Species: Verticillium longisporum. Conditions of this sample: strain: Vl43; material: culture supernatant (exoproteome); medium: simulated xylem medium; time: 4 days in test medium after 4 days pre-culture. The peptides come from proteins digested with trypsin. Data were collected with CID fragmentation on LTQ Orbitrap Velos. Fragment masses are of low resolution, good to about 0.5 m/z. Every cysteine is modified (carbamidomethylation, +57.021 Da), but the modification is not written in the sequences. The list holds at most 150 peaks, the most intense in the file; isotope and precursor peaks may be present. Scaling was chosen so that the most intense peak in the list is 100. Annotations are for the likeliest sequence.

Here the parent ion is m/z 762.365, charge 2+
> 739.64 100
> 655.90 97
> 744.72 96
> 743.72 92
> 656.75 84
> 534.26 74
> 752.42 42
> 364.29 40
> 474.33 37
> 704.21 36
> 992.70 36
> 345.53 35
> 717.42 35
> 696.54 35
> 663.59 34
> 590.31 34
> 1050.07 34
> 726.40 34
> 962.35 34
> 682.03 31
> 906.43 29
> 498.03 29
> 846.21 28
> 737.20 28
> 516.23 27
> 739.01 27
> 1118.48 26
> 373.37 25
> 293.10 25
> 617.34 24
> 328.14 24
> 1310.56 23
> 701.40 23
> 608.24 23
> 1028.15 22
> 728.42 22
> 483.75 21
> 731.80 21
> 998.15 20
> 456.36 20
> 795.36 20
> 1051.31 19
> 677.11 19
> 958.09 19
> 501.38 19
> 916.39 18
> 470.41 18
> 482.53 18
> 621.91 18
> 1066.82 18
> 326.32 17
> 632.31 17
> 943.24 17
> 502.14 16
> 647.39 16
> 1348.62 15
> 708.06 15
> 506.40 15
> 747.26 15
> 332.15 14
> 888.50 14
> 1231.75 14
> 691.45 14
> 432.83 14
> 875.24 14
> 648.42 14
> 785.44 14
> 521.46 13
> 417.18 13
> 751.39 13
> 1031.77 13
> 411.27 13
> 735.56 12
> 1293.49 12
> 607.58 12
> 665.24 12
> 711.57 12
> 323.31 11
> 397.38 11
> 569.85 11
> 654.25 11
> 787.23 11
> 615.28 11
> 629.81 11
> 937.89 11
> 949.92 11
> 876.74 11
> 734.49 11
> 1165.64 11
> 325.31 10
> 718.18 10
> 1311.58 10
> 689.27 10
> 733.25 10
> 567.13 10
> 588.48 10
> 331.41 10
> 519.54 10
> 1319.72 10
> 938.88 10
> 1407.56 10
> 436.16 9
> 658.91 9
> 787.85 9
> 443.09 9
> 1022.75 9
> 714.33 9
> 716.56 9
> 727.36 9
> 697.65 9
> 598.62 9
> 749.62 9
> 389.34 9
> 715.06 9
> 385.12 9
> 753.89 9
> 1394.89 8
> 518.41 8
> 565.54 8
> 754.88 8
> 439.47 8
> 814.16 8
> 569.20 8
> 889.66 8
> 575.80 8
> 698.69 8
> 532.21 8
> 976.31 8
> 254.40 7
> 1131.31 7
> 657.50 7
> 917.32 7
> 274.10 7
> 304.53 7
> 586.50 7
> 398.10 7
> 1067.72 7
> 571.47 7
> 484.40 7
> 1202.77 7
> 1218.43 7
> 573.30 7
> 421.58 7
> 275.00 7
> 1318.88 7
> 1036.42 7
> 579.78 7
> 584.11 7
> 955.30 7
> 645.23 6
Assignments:
  474.33 y4
  787.23 y7 +EAL
  916.39 y8 +E
  1118.48 y10 +SD
  1231.75 y11 +L
  293.10 b2 +YE
  608.24 b5 +LSD
  737.20 b6 +E
  569.20 y5-H2O
  590.31 b5-H2O
  917.32 y8 isotope
Possible identities: {"YELSDEEALELGR": "fairly high"}
Mods: none
Molecular formula: C65H102N16O26
Calculated monoisotopic mass: 1522.7151 Da
Intensity explained: 8%
Backbone bonds with an ion: 5 of 12
Measured neutral mass: 1522.715 Da
Residues whose order the peaks leave open: Y1-E2, S4-D5, E7-L9, E10-R13